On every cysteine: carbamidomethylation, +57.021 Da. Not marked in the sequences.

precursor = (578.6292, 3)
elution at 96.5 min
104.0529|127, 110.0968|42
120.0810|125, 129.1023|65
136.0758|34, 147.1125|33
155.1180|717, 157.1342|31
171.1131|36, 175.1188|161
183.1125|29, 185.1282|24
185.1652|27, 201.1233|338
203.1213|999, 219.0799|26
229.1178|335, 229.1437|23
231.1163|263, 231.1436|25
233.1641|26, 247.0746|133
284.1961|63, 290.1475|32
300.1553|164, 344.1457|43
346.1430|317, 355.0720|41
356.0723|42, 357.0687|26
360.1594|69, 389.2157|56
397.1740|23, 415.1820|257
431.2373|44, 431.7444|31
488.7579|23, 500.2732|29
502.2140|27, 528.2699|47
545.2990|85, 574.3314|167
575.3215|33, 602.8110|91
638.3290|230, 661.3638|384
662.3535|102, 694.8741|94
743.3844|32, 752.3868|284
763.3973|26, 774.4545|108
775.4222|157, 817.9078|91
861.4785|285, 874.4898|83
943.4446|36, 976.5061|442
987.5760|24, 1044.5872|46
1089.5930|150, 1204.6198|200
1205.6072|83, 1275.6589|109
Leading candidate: VMDLADLDSLSGKVDR
Confidence: 99%
Also possible: none close
Elemental formula: C72H124N20O27S
Calculated monoisotopic mass: 1732.8665 Da
Mass error: -0.4 ppm
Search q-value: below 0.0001
Neutral mass: 1732.866 Da
Fragment ions: 175.1188 y_1, 290.1475 y_2, 389.2157 y_3, 574.3314 y_5, 661.3638 y_6, 774.4545 y_7, 861.4785 y_8, 976.5061 y_9, 488.7579 y_9++, 1089.5930 y_10, 545.2990 y_10++, 1204.6198 y_11, 602.8110 y_11++, 1275.6589 y_12, 638.3290 y_12++, 694.8741 y_13++, 752.3868 y_14++, 817.9078 y_15++, 231.1163 b_2, 346.1430 b_3, 743.3844 y_14-H2O++, 203.1213 a_2, 157.1342 int(LA-CO), 183.1125 int(SL-H2O), 185.1282 int(LA), 201.1233 int(SL), 219.0799 int(MD-CO), 229.1178 int(DL), 247.0746 int(MD), 300.1553 int(DLA), 344.1457 int(DLD), 360.1594 int(MDL), 415.1820 int(DLAD), 104.0529 imm M
Probably co-isolated: LGLVLSEIGEK (2+), giving 147.1125 y_1, 171.1131 b_2, 284.1961 b_3, 775.4222 y_7, 874.4898 y_8, 987.5760 y_9

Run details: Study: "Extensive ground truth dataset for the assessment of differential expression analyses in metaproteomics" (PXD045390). Peptides were generated by digestion with trypsin. Fragment spectra were generated by HCD and measured on Orbitrap Exploris 480.